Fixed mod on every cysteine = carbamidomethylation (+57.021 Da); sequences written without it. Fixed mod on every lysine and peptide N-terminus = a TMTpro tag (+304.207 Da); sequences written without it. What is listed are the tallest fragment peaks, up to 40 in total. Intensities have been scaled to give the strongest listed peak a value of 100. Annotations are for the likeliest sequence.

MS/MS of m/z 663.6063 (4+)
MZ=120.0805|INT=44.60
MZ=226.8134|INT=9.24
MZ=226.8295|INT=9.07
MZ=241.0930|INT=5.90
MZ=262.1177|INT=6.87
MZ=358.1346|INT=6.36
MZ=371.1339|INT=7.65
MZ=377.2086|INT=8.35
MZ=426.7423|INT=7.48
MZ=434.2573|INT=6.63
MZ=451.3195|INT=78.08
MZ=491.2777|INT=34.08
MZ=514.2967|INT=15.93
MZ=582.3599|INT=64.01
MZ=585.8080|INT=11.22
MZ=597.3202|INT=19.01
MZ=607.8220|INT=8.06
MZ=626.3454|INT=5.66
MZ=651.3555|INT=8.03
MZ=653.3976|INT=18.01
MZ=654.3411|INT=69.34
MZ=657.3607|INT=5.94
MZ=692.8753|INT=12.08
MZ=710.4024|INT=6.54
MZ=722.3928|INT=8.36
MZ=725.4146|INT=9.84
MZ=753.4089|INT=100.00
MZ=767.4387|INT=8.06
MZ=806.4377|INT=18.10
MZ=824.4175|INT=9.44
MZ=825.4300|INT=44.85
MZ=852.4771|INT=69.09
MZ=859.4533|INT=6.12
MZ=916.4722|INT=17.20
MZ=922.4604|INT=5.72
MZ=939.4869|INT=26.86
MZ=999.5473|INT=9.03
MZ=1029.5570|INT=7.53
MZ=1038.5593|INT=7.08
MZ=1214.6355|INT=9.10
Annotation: 120.08 -> F immonium, 262.12 -> internal FN, 358.13 -> internal GDNA, 451.32 -> y1, 491.28 -> b2, 582.36 -> y2, 626.35 -> a3, 653.40 -> y3, 654.34 -> b3, 725.41 -> a4, 753.41 -> b4, 767.44 -> y4, 852.48 -> b5, 922.46 -> y6-NH3, 939.49 -> y6, 999.55 -> b6, 1038.56 -> y7
Peptide call: ADYVVFNGSVGSLVGDNAMK (99%)
Formula: C105[13C]14H189N25[15N]4O36S
Theoretical neutral mass: 2650.3922 Da
Explained intensity: 68%
Cleavages seen: 11 of 19
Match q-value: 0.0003
Likely also present: EYIDFAGGIAVNALGHAHPELR, 4+, precursor 664.36. Ions: 514.30 -> y4, 597.32 -> b2, 651.36 -> y5, 710.40 -> b3, 722.39 -> y6, 825.43 -> b4, 859.45 -> y7, 916.47 -> y8, 1029.56 -> y9, 1214.64 -> y11

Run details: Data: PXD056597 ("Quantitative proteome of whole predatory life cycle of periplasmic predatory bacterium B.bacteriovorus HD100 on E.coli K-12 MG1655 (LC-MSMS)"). Sample species: Bdellovibrio bacteriovorus HD100. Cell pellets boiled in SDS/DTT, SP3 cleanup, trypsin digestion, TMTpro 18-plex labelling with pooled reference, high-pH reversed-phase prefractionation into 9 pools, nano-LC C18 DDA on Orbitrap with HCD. Recorded for this sample: strain: HD100 and K-12 MG1655; material: cell pellet; genotype: wild type; medium: Ca/HEPES buffer. Protease for the digest: trypsin. The spectra were recorded on Orbitrap Fusion Lumos.